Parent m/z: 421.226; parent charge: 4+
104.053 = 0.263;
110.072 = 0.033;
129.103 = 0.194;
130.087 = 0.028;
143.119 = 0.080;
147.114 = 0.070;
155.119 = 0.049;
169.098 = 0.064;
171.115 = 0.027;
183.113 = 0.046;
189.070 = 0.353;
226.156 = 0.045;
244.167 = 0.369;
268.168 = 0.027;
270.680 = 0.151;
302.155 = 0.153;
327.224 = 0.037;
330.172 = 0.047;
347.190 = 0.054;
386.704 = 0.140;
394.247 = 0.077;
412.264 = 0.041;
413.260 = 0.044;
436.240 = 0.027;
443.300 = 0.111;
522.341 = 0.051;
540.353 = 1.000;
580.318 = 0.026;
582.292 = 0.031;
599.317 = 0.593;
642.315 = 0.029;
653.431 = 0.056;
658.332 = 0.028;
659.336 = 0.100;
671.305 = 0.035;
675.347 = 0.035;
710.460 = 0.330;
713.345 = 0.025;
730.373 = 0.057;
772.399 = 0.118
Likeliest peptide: AVKEGGTPAVPGEEGRK [90%]
Modified residues: none
Elemental formula: C71H120N22O25
Share of listed intensity explained: 28%
Backbone bonds with an ion: 7 of 16
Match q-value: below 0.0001
Protein: Myo-inositol 2-dehydrogenase (DEACI_0262, A0A8S0XAA5)
Location: 310-326
Protein's organism: Acididesulfobacillus acetoxydans
Order not fixed by the main ion series: A1-V2, K3-G5, G6-T7, P8-A9, G12-R16
Matched peaks:
ion	m/z
y_1-18	129.103
y_1-17	130.087
a_2	143.119
y_1	147.114
b_2	171.115
internal-PAV	268.168
y_10(3+)	347.190
y_7(2+)	386.704
y_8(2+)	436.240
y_12(2+)	599.317
y_6	675.347
y_7	772.399
Further peaks fit a co-eluting peptide: MGLPPAKK (2+, m/z 421.25): b_2 189.070, b_3 302.155, y_4 443.300, y_5 540.353, y_7 710.460

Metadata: Organism of origin: Acididesulfobacillus acetoxydans. Protease: trypsin. Instrument and fragmentation method: Orbitrap Exploris 480, HCD.